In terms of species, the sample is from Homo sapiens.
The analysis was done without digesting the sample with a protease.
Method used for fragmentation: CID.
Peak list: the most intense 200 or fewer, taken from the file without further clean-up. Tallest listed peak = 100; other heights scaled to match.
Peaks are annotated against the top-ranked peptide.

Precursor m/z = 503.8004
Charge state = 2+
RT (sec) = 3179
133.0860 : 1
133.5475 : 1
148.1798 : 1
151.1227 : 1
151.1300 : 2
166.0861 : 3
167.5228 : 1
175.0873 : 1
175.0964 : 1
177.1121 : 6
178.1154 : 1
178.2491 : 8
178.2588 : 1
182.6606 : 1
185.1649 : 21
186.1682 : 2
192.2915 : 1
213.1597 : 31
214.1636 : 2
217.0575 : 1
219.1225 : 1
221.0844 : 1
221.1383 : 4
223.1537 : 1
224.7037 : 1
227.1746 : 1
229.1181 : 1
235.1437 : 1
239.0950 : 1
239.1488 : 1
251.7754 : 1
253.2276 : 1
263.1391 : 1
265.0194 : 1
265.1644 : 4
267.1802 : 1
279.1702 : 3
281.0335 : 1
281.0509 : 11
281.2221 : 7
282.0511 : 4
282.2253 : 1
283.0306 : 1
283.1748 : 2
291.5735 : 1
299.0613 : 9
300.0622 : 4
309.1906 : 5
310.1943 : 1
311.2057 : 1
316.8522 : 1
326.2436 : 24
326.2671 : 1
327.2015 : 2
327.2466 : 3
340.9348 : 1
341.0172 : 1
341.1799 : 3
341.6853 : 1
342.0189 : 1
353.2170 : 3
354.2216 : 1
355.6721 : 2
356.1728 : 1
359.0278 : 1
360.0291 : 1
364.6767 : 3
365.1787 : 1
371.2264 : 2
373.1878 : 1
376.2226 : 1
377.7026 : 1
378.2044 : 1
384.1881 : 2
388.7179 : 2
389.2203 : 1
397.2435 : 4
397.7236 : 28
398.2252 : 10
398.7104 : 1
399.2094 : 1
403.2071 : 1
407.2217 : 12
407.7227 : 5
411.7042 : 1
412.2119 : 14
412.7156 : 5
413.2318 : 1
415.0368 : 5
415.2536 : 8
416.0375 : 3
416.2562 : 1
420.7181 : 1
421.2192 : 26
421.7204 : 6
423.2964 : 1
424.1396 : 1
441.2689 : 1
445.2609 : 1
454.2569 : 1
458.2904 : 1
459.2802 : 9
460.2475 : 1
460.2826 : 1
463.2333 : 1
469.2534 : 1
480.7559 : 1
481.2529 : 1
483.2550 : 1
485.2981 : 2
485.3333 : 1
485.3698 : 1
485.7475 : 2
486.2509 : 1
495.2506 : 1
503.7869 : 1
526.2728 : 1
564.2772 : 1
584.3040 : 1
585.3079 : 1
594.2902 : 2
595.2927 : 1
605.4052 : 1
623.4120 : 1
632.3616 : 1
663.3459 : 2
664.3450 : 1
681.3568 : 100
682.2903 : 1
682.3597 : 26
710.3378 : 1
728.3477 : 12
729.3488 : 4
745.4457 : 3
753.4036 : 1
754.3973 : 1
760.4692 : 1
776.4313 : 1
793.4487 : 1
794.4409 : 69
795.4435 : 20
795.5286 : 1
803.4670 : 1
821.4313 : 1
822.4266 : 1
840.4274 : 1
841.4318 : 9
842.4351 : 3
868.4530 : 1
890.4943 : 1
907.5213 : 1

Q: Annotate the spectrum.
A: [(384.1881, "y3"), (483.2550, "y4"), (584.3040, "y5"), (681.3568, "y6"), (341.1799, "y6++"), (794.4409, "y7"), (397.7236, "y7++"), (907.5213, "y8"), (213.1597, "b2"), (326.2436, "b3"), (423.2964, "b4"), (623.4120, "b6"), (760.4692, "b7"), (445.2609, "b8++"), (229.1181, "y2-H2O"), (663.3459, "y6-H2O"), (776.4313, "y7-H2O"), (388.7179, "y7-H2O++"), (605.4052, "b6-H2O"), (185.1649, "a2"), (227.1746, "int. IL"), (564.2772, "int. PTVHE"), (186.1682, "a2 iso1"), (214.1636, "b2 iso1"), (327.2466, "b3 iso1"), (341.6853, "y6++ iso1"), (389.2203, "y7-H2O++ iso1"), (398.2252, "y7++ iso1"), (585.3079, "y5 iso1"), (664.3450, "y6-H2O iso1"), (682.3597, "y6 iso1"), (795.4435, "y7 iso1")]

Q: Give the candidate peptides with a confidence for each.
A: VILPTVHEV (prob. 0.99)